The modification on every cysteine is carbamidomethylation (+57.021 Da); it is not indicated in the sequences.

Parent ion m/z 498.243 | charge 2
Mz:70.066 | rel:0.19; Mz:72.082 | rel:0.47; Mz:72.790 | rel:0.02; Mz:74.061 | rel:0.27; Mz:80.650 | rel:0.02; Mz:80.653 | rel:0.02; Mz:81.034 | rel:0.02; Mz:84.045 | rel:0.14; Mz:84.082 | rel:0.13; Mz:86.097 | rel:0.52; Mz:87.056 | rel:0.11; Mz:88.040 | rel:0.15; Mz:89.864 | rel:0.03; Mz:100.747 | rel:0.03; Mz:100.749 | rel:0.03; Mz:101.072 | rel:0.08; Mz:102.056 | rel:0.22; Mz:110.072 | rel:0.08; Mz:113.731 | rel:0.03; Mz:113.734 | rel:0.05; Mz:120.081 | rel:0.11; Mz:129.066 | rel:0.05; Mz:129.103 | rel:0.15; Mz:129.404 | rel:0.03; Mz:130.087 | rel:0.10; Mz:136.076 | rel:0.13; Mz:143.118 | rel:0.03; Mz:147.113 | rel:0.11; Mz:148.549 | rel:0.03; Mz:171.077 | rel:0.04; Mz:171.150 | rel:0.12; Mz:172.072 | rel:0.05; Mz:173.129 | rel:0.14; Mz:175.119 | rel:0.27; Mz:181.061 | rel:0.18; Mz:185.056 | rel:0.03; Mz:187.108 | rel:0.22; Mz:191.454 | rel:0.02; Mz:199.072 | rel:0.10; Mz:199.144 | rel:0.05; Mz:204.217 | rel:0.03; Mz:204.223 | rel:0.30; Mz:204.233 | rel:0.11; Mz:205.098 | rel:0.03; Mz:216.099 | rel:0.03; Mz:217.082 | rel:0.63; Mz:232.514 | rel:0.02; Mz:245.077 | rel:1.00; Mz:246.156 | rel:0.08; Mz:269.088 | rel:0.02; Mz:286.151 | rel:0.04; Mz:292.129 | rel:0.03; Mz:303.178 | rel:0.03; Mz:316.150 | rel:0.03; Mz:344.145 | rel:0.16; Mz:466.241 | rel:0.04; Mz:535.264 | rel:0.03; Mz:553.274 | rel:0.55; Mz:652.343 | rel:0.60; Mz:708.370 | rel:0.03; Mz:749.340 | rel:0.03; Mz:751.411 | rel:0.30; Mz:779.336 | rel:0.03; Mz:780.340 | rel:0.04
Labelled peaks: immonium V (72.082), immonium E-H2O (84.045), a1 (88.040), immonium Q (101.072), immonium E (102.056), immonium Y (136.076), VV-CO internal (171.150), y1 (175.119), VS internal (187.108), VV internal (199.144), a2 (217.082), b2 (245.077), y2-NH3 (286.151), YQ internal (292.129), y2 (303.178), a3 (316.150), b3 (344.145), y3 (466.241), y4-H2O (535.264), y4 (553.274), y5 (652.343), y6 (751.411)
Likeliest peptide: DEVVSYQR, 0.99
Chemical formula: C42H66N12O16
Share of listed intensity explained: 60%
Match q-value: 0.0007

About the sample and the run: Proteolysis: trypsin. MS/MS acquired on Q Exactive.